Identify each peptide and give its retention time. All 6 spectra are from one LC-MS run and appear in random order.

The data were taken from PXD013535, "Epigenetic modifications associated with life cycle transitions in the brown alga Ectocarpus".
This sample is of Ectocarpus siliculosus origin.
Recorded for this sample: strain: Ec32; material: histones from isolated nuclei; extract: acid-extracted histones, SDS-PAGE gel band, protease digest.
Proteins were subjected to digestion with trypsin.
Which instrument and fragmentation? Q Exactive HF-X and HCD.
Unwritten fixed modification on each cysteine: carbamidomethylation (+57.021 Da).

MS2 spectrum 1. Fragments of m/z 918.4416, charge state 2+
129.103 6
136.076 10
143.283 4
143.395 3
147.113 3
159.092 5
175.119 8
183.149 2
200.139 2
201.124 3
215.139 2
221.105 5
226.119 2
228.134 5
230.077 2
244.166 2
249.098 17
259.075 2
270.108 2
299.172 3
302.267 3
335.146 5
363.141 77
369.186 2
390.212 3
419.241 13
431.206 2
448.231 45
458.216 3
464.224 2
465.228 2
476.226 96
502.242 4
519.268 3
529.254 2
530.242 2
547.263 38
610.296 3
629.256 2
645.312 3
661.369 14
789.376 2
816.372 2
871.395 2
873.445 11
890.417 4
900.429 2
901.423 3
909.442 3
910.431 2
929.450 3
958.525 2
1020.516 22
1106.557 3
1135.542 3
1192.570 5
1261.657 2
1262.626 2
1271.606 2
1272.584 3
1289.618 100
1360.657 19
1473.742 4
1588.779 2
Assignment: [Gln->pyro-Glu]-QHNLAPGDFPDLEPFR
Certainty: 99%
Peak labels: {"175.119": "y1", "200.139": "int(NL-CO)", "221.105": "a2", "226.119": "int(APG)", "228.134": "int(NL)", "249.098": "b2", "270.108": "int(PGD)", "299.172": "int(NLA)", "335.146": "a3", "363.141": "b3", "419.241": "y3", "448.231": "a4", "458.216": "b4-H2O", "476.226": "b4", "519.268": "a5", "529.254": "b5-H2O", "547.263": "b5", "629.256": "int(PGDFPD)", "645.312": "y11^2", "661.369": "y5", "816.372": "b8", "873.445": "y7", "909.442": "precursor-H2O^2", "1020.516": "y8", "1135.542": "y9", "1192.570": "y10", "1271.606": "y11-H2O", "1272.584": "y11-NH3", "1289.618": "y11", "1360.657": "y12", "1473.742": "y13"}
tR = 82.7 min

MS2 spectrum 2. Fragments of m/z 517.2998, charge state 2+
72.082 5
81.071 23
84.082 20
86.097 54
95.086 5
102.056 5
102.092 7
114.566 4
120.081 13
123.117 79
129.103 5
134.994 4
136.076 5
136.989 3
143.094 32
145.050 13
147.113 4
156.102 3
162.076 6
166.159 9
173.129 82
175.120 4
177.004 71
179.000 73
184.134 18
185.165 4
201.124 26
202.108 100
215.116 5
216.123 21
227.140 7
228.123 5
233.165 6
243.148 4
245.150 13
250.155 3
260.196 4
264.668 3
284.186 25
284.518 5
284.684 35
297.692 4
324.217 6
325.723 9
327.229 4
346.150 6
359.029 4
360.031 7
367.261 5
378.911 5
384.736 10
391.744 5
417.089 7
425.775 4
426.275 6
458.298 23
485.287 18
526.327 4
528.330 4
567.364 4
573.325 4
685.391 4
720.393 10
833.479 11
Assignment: SIIFDPTLK
Certainty: 99%
Peak labels: {"84.082": "imm(K-NH3)", "86.097": "imm(L/I)", "120.081": "imm(F)", "129.103": "y1-H2O", "147.113": "y1", "173.129": "a2", "201.124": "b2", "260.196": "y2", "458.298": "y4", "573.325": "y5", "720.393": "y6", "833.479": "y7"}
tR = 65.3 min

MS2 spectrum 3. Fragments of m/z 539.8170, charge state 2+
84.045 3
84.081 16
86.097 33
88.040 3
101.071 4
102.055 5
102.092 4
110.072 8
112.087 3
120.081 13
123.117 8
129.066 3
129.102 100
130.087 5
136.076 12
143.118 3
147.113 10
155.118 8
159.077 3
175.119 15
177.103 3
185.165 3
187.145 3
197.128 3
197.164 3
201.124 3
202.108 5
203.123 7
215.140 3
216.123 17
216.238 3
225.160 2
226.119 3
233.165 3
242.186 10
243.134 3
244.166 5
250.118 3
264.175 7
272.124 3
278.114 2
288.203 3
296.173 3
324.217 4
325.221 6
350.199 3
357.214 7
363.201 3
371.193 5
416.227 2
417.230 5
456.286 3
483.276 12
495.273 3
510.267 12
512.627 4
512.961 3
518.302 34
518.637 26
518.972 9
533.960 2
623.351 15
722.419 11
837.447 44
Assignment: LKDVIFTSR
Certainty: 99%
Peak labels: {"84.081": "imm(K-NH3)", "86.097": "imm(L/I)", "88.040": "imm(D)", "112.087": "imm(R-NH3)", "120.081": "imm(F)", "175.119": "y1", "225.160": "b2-NH3", "242.186": "b2", "357.214": "b3", "363.201": "y3", "456.286": "b4", "483.276": "y8^2", "510.267": "y4", "623.351": "y5", "722.419": "y6", "837.447": "y7"}
tR = 39.2 min

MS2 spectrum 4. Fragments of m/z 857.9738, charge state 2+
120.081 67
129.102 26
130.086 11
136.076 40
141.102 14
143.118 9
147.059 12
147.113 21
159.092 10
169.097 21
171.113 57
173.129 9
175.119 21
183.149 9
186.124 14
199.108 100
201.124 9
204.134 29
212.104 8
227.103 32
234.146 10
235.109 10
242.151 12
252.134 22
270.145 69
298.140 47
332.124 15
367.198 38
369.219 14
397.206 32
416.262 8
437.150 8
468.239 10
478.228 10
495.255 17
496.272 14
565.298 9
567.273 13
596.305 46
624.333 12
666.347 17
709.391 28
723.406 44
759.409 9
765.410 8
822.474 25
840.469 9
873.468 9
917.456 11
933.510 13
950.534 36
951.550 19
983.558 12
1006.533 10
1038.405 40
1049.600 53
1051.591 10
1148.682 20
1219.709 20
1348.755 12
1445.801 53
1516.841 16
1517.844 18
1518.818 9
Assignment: TPAPEAVVQLLTQYGK
Certainty: 99%
Peak labels: {"129.102": "y1-H2O", "130.086": "y1-NH3", "136.076": "imm(Y)", "141.102": "int(PA-CO)", "147.113": "y1", "169.097": "int(PA)", "171.113": "a2", "186.124": "y2-H2O", "199.108": "b2", "204.134": "y2", "227.103": "int(PE)", "242.151": "a3", "252.134": "b3-H2O", "270.145": "b3", "298.140": "int(APE)", "367.198": "b4", "397.206": "int(PEAV)", "478.228": "b5-H2O", "495.255": "y4", "565.298": "int(PAPEAV)", "567.273": "b6", "596.305": "y5", "624.333": "int(PEAVVQ)", "666.347": "b7", "709.391": "y6", "723.406": "y13^2", "765.410": "b8", "822.474": "y7", "933.510": "y8-NH3", "950.534": "y8", "1049.600": "y9", "1148.682": "y10", "1219.709": "y11", "1348.755": "b13", "1445.801": "y13", "1516.841": "y14", "1517.844": "y14 M+1"}
tR = 89.5 min

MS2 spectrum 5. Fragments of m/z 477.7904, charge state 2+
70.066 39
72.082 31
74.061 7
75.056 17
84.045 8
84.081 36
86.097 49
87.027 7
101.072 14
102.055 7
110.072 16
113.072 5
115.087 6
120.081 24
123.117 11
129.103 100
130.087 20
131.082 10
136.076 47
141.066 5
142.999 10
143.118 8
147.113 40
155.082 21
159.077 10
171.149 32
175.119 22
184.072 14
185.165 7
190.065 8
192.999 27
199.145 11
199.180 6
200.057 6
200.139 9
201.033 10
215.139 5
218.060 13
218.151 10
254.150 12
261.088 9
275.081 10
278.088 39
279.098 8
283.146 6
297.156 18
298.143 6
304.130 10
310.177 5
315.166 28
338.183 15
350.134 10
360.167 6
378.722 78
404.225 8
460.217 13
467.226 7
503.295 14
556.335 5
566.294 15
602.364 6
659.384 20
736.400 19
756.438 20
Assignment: VVPGVVTQR
Certainty: 99%
Peak labels: {"70.066": "imm(P)", "72.082": "imm(V)", "74.061": "imm(T)", "84.045": "imm(Q-NH3)", "101.072": "imm(Q)", "171.149": "a2", "175.119": "y1", "199.145": "b2", "254.150": "int(VPG)", "378.722": "y7^2", "404.225": "y3", "503.295": "y4", "602.364": "y5", "659.384": "y6", "756.438": "y7"}
tR = 34.0 min

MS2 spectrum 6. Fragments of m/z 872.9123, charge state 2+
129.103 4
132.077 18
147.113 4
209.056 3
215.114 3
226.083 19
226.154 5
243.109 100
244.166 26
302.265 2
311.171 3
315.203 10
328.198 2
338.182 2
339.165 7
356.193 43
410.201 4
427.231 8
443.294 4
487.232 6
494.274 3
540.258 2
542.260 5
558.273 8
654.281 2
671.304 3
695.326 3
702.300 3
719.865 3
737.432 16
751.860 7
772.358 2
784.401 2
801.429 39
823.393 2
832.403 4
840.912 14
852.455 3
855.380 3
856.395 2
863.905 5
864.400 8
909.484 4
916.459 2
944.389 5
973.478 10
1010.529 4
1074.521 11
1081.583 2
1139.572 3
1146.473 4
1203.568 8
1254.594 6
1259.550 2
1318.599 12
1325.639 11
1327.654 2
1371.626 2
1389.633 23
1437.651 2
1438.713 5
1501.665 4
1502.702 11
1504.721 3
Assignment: NQIADETGDPNM[Oxidation]KAPK
Certainty: 99%
Peak labels: {"129.103": "y1-H2O", "147.113": "y1", "215.114": "a2", "226.083": "b2-NH3", "226.154": "y2-H2O", "243.109": "b2", "244.166": "y2", "315.203": "y3", "328.198": "a3", "338.182": "b3-H2O", "339.165": "b3-NH3", "356.193": "b3", "410.201": "b4-NH3", "427.231": "b4", "443.294": "y4", "487.232": "int(PNM[Oxidation]K)", "542.260": "b5", "558.273": "int(PNM[Oxidation]KA)", "654.281": "b6-NH3", "671.304": "b6", "695.326": "y13^2", "719.865": "y14-CH4SO^2", "737.432": "y7-CH4SO", "751.860": "y14^2", "772.358": "b7", "784.401": "y7-NH3", "801.429": "y7", "840.912": "precursor-CH4SO^2", "852.455": "y8-CH4SO", "863.905": "precursor-H2O^2", "864.400": "precursor-NH3^2", "909.484": "y9-CH4SO", "916.459": "y8", "944.389": "b9", "973.478": "y9", "1010.529": "y10-CH4SO", "1074.521": "y10", "1139.572": "y11-CH4SO", "1203.568": "y11", "1254.594": "y12-CH4SO", "1318.599": "y12", "1325.639": "y13-CH4SO", "1371.626": "y13-H2O", "1389.633": "y13", "1438.713": "y14-CH4SO", "1501.665": "b14", "1502.702": "y14"}
tR = 25.9 min